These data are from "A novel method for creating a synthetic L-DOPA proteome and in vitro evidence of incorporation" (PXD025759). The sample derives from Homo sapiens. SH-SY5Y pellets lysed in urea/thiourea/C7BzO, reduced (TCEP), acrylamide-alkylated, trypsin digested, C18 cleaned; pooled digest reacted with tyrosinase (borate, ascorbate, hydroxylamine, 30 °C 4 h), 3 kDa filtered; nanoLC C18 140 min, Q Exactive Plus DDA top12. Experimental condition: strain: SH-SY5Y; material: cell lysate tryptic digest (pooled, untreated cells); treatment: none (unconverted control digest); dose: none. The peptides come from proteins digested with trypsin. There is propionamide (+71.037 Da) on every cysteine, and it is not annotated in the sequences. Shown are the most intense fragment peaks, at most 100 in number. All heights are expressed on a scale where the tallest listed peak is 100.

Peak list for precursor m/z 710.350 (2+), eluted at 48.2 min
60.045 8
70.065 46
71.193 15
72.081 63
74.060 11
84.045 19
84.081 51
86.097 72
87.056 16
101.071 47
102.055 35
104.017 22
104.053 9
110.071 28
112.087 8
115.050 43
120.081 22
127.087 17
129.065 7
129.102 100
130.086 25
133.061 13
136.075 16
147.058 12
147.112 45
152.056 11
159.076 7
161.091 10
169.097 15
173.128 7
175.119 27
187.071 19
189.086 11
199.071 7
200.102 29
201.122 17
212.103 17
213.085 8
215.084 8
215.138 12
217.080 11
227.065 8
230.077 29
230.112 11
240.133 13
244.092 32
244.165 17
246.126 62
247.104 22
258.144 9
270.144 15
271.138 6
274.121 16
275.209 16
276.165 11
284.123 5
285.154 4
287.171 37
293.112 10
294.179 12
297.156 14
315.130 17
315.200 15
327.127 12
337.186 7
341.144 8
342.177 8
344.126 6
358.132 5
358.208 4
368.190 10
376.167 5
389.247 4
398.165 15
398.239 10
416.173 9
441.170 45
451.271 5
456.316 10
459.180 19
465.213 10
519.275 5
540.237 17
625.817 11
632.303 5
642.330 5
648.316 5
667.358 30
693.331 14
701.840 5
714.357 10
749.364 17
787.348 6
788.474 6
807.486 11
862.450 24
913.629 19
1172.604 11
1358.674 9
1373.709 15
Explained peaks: y1 +K = 147.112; y2 +K = 275.209; y4 +DE = 519.275; y5 +E = 648.316; y6 +T = 749.364; y7 +L = 862.450; b1 +[Carbamyl]-A = 115.050; b2 +D = 230.077; b3 +Q = 358.132; b4 +T = 459.180; y1-H2O = 129.102; y1-NH3 = 130.086; y10-H2O = 1172.604; b4-H2O = 441.170; b5-H2O = 540.237; a1 = 87.056; parent-NH3^2 = 701.840; V immonium = 72.081; T immonium = 74.060; E-H2O immonium = 84.045; K-NH3 immonium = 84.081; L/I immonium = 86.097; Q immonium = 101.071; E immonium = 102.055
First choice: [Carbamyl]-ADQTVLTEDEKK
Est. probability: 85%
Molecular formula: C58H98N16O25
Calculated monoisotopic mass: 1418.6889 Da
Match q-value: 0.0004
Source protein: Secretogranin-1 (CHGB, P05060)
Protein positions: 643-654